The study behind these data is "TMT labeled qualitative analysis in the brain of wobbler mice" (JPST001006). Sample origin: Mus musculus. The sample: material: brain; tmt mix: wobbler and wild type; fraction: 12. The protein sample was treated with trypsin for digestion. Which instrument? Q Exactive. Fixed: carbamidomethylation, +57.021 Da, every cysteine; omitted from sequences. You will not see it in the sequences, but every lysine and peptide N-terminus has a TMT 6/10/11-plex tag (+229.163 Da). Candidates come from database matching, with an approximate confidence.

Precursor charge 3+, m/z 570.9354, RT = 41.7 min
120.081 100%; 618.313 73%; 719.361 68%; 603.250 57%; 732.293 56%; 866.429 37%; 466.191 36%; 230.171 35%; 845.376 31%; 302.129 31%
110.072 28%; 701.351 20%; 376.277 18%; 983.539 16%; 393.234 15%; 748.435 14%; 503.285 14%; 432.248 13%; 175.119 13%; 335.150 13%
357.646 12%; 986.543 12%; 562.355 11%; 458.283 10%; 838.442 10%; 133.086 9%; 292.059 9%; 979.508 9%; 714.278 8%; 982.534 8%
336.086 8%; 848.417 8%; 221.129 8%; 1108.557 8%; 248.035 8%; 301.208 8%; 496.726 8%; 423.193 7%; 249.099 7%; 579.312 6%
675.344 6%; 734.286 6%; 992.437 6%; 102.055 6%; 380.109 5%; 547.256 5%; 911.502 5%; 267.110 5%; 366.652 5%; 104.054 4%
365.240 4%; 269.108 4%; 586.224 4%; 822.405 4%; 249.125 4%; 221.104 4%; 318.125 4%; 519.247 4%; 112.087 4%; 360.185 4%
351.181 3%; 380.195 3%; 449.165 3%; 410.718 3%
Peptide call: AMADTFLEHMCR (99%)
Mods: only the fixed ones; Elemental formula: C69[13C]4H116N19[15N]O21S3; Calculated mass: 1709.7891 Da; Error: -2.7 ppm; Share of listed intensity explained: 79%; Bonds covered: 11 of 11; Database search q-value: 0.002; Protein match: Pyruvate kinase PKM (Pkm, P52480); Location: 21-32; Precursor neutral mass: 1709.784 Da; Termini: one end was not made by the enzyme; Residues whose order the peaks leave open: none
Annotation: 102.055 = immonium E; 104.054 = immonium M; 110.072 = immonium H; 112.087 = immonium R-NH3; 120.081 = immonium F; 175.119 = y1; 221.129 = TF-CO internal; 230.171 = tag ion; 249.099 = EH-H2O internal; 249.125 = TF internal; 267.110 = EH internal; 269.108 = HM internal; 301.208 = b1; 302.129 = y4^2; 318.125 = y2-NH3; 335.150 = y2; 357.646 = y5-H2O^2; 366.652 = y5^2; 380.195 = LEH internal; 423.193 = y6^2; 432.248 = b2; 449.165 = y3-NH3; 466.191 = y3; 496.726 = y7^2; 503.285 = b3; 586.224 = y4-NH3; 603.250 = y4; 618.313 = b4; 701.351 = b5-H2O; 714.278 = y5-H2O; 719.361 = b5; 732.293 = y5; 845.376 = y6; 848.417 = b6-H2O; 866.429 = b6; 979.508 = b7; 992.437 = y7; 1108.557 = b8